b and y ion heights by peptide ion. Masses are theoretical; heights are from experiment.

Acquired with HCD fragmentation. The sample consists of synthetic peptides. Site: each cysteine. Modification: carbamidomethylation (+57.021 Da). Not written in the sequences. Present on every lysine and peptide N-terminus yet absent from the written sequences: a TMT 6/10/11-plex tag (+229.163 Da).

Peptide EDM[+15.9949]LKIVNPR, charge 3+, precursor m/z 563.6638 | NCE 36
(175.119, 0.40) "y1"
(272.172, 0.40) "y2"
(359.213, 0.20) "b1"
(474.240, 1.00) "b2"
(534.858, 0.20) "y7 2+"
(546.312, 0.40) "b5 2+"
(602.854, 0.20) "b6 2+"
(608.376, 0.20) "y8 2+"
(709.410, 0.20) "b8 2+"

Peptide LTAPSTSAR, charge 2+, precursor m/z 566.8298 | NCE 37
(175.119, 1.00) "y1"
(246.156, 0.07) "y2"
(309.664, 0.02) "y6 2+"
(333.188, 0.08) "y3"
(343.254, 0.48) "b1"
(434.236, 0.07) "y4"
(444.302, 0.45) "b2"
(515.339, 0.98) "b3"
(521.268, 0.04) "y5"
(612.392, 0.04) "b4"
(618.321, 0.55) "y6"
(689.358, 0.35) "y7"
(699.424, 0.32) "b5"
(790.405, 0.94) "y8"
(800.472, 0.19) "b6"
(887.504, 0.24) "b7"

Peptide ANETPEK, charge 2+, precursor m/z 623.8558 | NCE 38
(301.207, 0.35) "b1"
(376.276, 0.42) "y1"
(415.250, 0.19) "b2"
(505.318, 0.04) "y2"
(544.293, 0.56) "b3"
(602.371, 1.00) "y3"
(645.341, 0.65) "b4"
(703.419, 0.42) "y4"
(832.461, 0.10) "y5"
(871.436, 0.16) "b6"
(946.504, 0.26) "y6"

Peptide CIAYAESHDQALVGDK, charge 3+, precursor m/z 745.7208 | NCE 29
(376.276, 0.26) "y1"
(491.303, 0.06) "y2"
(548.324, 0.61) "y3"
(581.282, 0.06) "b8 2+"
(606.333, 0.04) "y9 2+"
(638.795, 0.38) "b9 2+"
(647.393, 0.46) "y4"
(649.849, 0.12) "y10 2+"
(702.824, 0.52) "b10 2+"
(737.385, 0.05) "b4"
(738.343, 1.00) "b11 2+"
(760.477, 0.33) "y5"
(794.885, 0.60) "b12 2+"
(808.422, 0.05) "b5"
(831.514, 0.24) "y6"
(844.419, 0.35) "b13 2+"
(930.443, 0.05) "b15 2+"
(937.465, 0.16) "b6"
(959.572, 0.14) "y7"
(1024.497, 0.14) "b7"
(1074.599, 0.15) "y8"

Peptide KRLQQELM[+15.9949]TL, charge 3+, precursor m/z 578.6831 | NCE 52
(132.102, 0.85) "y1"
(233.150, 0.40) "y2"
(294.218, 0.08) "b1 2+"
(372.268, 0.32) "b2 2+"
(428.810, 0.47) "b3 2+"
(492.840, 1.00) "b4 2+"
(556.869, 0.62) "b5 2+"
(587.428, 0.09) "b1"
(621.390, 0.88) "b6 2+"
(677.932, 0.05) "b7 2+"
(743.529, 0.02) "b2"
(856.613, 0.02) "b3"
(984.672, 0.06) "b4"
(1241.773, 0.03) "b6"